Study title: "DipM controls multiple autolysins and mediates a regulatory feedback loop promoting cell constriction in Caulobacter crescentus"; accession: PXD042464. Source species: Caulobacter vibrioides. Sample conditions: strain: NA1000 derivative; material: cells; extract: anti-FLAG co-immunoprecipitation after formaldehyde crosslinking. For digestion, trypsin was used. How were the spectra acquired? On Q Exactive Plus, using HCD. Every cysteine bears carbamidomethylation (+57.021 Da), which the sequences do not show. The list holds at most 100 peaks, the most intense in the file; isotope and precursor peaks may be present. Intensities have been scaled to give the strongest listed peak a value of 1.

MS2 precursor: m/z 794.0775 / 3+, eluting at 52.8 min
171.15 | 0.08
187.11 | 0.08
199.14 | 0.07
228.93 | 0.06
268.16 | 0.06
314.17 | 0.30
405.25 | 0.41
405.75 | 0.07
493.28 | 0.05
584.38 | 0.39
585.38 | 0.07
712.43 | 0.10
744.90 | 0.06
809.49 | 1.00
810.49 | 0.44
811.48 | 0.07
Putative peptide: VVDVQALCGDSVDNVPGAPGIGIK, 0.60
Peak labels: 584.38 y6; 712.43 y8; 809.49 y9; 405.25 y9++; 199.14 b2; 314.17 b3; 171.15 a2; 187.11 internal SV; 268.16 internal PGI; 493.28 internal PGAPGI; 405.75 y9++ M+1; 810.49 y9 M+1